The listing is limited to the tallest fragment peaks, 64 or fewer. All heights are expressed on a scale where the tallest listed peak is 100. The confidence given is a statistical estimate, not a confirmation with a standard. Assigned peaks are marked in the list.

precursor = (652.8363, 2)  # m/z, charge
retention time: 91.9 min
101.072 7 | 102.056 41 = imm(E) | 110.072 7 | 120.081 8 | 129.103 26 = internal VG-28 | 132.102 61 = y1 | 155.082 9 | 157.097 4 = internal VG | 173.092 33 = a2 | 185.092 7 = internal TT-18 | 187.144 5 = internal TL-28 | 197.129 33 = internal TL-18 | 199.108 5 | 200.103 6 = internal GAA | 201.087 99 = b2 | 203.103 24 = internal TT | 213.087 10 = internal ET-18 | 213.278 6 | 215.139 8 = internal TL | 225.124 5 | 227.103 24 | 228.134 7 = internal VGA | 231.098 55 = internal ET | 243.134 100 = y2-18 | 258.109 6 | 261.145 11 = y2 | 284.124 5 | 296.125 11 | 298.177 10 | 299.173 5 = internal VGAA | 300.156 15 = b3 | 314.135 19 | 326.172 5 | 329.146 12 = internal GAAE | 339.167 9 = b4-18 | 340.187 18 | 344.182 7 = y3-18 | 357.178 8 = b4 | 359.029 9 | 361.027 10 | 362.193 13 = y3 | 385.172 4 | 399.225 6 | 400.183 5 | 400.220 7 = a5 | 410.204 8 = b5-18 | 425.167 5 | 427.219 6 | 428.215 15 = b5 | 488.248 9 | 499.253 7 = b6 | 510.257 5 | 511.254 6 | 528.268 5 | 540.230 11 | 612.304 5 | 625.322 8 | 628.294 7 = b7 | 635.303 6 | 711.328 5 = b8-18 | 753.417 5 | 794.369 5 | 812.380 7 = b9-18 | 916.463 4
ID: AEVGAAETTLTEL - 0.99
Modifications: none
Calculated monoisotopic mass: 1303.6507 Da
Matched intensity: 72%
Cleavages seen: 9 of 12
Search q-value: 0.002
Protein match: Keratin, type I cytoskeletal 18 (KRT18, P05783)
Protein's organism: Homo sapiens

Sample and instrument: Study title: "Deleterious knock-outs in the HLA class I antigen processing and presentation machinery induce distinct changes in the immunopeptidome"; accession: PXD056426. Sample species: Homo sapiens. Conditions of this sample: strain: HAP1; material: cultured cells; extract: HLA class I immunopeptides (W6/32 immunoprecipitation). Digestion enzyme: none used. Spectra were recorded on Q Exactive HF using HCD fragmentation.